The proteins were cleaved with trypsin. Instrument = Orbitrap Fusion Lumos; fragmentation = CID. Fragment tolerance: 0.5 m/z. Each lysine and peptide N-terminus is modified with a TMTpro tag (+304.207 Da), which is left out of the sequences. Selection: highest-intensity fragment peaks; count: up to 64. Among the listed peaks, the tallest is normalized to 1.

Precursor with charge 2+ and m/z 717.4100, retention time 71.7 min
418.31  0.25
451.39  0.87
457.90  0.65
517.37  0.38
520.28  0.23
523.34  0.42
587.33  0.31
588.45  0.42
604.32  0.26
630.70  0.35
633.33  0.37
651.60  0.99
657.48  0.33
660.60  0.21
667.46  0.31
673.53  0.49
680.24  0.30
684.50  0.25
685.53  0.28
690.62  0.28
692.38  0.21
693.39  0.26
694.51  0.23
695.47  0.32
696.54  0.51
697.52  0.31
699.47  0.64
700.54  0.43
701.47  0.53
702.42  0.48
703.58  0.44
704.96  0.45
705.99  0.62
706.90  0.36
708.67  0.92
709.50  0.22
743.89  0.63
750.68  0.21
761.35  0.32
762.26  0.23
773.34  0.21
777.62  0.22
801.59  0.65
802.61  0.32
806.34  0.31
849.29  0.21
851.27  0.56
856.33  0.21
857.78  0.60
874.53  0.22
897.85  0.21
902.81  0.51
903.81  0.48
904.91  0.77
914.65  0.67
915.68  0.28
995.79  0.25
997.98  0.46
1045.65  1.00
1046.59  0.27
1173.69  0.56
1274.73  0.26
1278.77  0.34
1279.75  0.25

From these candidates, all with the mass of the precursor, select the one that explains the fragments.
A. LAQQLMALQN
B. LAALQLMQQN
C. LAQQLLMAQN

Result: B, LAALQLMQQN.

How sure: 99%
Fragment ions: b7 1045.65, prec-H2O++ 708.67, b6 914.65, b5 801.59, b8 1173.69, b4 673.53, y5 633.33, y6 761.35, b5 isotope 802.61, b6 isotope 915.68, b7 isotope 1046.59, b1 418.31, y4 520.28, y7 874.53